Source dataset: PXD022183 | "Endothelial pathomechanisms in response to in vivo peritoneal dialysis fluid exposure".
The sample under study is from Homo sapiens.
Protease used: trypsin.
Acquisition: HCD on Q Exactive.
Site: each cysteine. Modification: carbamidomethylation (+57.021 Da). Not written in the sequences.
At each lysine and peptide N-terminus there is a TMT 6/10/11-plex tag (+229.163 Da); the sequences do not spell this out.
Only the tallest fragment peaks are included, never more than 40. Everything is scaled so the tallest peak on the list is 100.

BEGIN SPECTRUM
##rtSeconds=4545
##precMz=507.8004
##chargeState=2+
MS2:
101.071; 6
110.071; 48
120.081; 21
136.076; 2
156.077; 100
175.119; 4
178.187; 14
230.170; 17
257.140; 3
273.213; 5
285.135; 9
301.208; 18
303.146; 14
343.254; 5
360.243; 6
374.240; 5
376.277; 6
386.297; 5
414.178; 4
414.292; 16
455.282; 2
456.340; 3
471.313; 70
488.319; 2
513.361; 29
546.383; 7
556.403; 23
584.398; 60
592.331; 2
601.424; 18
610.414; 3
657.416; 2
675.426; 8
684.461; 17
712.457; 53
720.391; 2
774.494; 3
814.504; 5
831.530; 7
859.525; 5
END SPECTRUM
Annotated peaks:
- 156.077: y1
- 471.313: b3
- 584.398: b4
- 712.457: b5
- 110.071: imm(H)
- 556.403: a4
- 120.081: imm(F)
- 301.208: b1
- 230.170: tag ion
- 684.461: a5
- 414.292: b2
- 303.146: y2
- 285.135: y2-H2O
- 831.530: a6
- 101.071: imm(Q)
- 273.213: a1
- 386.297: a2
- 859.525: b6
- 414.178: y3-NH3
Sequences that fit:
* ALGLQFH, probability 0.99
PTMs: only the fixed ones; Monoisotopic mass: 1013.5861 Da; Matched intensity: 79%; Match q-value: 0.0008; Source protein: Mitochondrial import inner membrane translocase subunit TIM44 (TIMM44, O43615); Residues: 360-366; Order taken from the database: none